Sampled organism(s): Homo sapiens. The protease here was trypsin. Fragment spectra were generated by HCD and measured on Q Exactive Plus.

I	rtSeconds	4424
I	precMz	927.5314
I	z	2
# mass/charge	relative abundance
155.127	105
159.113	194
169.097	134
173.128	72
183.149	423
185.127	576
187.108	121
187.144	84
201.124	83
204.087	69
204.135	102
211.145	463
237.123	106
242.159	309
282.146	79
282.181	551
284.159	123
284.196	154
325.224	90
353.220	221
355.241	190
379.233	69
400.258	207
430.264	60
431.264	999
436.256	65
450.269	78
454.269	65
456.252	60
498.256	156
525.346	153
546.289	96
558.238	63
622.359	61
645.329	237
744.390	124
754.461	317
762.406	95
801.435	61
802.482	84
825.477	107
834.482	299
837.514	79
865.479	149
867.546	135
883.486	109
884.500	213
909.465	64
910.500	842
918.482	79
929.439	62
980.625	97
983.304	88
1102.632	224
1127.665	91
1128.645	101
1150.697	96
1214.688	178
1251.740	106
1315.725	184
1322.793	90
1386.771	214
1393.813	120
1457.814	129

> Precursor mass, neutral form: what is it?
Mass (neutral) 1853.048 Da, computed as (m/z − 1.00728) × 2.

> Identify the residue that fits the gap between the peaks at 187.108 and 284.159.
The interval measures 97.051 and matches proline (P), residue mass 97.053.

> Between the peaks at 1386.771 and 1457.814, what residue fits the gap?
The distance between the peaks is 71.043, which fits the residue mass of alanine (A), 71.037.

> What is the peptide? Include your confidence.
SVPLAATSM(+15.99)LITQGLISK(+8.01)
Est. probability: 99%
Not ruled out: -

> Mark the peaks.
ion	m/z
y1	155.127
a2	159.113
b2-H2O	169.097
b2	187.108
y2	242.159
internal PLA	282.181
b3	284.159
internal GLI	284.196
internal PLAA	353.220
y3	355.241
b4-H2O	379.233
b5-H2O	450.269
internal PLAAT	454.269
y5	525.346
b7-H2O	622.359
y7	754.461
y16-CH4SO(2+)	802.482
y16-H2O(2+)	825.477
y16(2+)	834.482
y8	867.546
y9	980.625
y10	1127.665
y11-CH4SO	1150.697
y11	1214.688
y12-CH4SO	1251.740
y12	1315.725
y13	1386.771
y14-CH4SO	1393.813
y14	1457.814

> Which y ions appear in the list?
y1, y2, y3, y5, y7, y8, y9, y10, y11, y12, y13, y14 and y16.

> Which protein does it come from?
OCIA domain-containing protein 1 (OCIAD1, Q9NX40), residues 47 to 64.

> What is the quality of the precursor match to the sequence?
Since the calculated m/z is 927.5284, the error works out to +3.2 ppm.